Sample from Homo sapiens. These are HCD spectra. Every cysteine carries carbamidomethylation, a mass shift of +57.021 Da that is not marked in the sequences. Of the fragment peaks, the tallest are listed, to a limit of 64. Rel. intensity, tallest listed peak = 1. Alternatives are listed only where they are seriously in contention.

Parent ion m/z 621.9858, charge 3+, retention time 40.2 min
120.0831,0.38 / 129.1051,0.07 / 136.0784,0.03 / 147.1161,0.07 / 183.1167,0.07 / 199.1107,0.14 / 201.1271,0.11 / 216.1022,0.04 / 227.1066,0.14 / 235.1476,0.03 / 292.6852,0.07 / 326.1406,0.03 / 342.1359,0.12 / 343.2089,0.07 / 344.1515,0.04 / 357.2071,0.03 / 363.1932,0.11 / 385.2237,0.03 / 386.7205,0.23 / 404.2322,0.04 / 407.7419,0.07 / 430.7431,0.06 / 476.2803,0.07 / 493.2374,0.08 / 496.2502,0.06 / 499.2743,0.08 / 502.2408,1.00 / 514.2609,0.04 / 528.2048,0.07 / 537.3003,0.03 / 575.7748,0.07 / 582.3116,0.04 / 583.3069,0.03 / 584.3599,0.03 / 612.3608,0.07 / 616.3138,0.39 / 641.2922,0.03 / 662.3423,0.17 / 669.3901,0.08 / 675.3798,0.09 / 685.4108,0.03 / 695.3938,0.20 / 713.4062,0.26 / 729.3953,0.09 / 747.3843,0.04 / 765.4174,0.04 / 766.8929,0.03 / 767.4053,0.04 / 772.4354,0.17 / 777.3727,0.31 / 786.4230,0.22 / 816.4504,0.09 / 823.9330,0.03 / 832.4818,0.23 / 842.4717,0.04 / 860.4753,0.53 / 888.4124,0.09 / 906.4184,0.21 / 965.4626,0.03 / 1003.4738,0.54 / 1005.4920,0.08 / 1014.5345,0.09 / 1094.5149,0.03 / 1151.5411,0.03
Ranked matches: {"TKRNLTFPEDGELSEK": "90%"}
Mods: none; Elemental formula: C80H130N22O29; Calculated monoisotopic mass: 1862.9374 Da; Share of listed intensity explained: 49%; Source protein: Leucine-rich repeat-containing protein 46 (LRRC46, Q96FV0); Residues: 23-38; Observed mass: 1862.936 Da
Peak annotations: imm. F 120.0831, y1-H2O+ 129.1051, y1+ 147.1161, int. LS-H2O 183.1167, int. PE-CO 199.1107, int. LS 201.1271, int. PE 227.1066, int. PED 342.1359, y3+ 363.1932, y4+ 476.2803, y9-H2O++ 493.2374, y9++ 502.2408, int. PEDGE 528.2048, y10++ 575.7748, int. PEDGEL 641.2922, y6+ 662.3423, y7+ 777.3727, y8-H2O+ 888.4124, y8+ 906.4184, y9+ 1003.4738